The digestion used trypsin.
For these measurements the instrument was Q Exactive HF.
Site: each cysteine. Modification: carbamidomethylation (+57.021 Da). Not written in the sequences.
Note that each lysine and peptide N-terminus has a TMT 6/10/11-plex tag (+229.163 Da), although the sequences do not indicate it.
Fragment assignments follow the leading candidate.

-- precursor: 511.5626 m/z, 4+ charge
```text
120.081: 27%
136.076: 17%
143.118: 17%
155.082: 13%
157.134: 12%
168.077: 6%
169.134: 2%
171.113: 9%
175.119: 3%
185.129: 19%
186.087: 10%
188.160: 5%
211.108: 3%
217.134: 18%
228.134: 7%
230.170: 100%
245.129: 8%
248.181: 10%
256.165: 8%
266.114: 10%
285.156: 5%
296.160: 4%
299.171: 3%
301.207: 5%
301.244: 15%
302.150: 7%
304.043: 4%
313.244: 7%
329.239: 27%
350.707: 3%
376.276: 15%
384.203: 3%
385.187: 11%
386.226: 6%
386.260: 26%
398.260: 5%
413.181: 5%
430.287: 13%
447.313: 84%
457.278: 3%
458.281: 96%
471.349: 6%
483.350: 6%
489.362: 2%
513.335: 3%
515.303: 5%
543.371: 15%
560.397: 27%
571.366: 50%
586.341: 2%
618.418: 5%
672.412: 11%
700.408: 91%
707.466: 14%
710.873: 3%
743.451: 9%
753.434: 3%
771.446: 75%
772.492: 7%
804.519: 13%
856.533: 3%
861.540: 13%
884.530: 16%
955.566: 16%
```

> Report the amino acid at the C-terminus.
A, that is, alanine.

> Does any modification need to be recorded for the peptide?
Modifications to report: none.

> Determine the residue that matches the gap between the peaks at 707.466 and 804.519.
The step is 97.053; proline (P) has residue mass 97.053 and matches it.

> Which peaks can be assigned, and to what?
120.081 = immonium F | 143.118 = int(AV-CO) | 155.082 = int(GP) | 157.134 = int(AI-CO) | 171.113 = int(AV) | 185.129 = int(AI) | 186.087 = int(QG) | 217.134 = int(PF-CO) | 228.134 = int(VQ) | 230.170 = tag ion | 245.129 = int(PF) | 256.165 = int(AIA) | 285.156 = int(VQG) | 299.171 = int(AVQ) | 301.244 = a1 | 302.150 = int(GPF) | 329.239 = b1 | 430.287 = a2 | 447.313 = y2 | 458.281 = b2 | 471.349 = int(IK) | 543.371 = a3 | 560.397 = y3 | 571.366 = b3 | 618.418 = int(FIK) | 672.412 = y11²⁺ | 700.408 = b4 | 707.466 = y4 | 743.451 = a5 | 753.434 = b5-H2O | 771.446 = b5 | 804.519 = y5 | 856.533 = a6 | 861.540 = y6 | 884.530 = b6 | 955.566 = b7

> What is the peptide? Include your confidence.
{"VEIEAIAVQGPFIKA": "99%"}

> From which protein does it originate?
2-iminobutanoate/2-iminopropanoate deaminase (Rida, P52760), residues 121 to 135.

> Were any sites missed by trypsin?
The number of missed sites is 1: after K14.

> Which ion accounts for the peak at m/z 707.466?
The signal at m/z 707.466 is annotated y4: the last 4 residues (FIKA), charge 1+.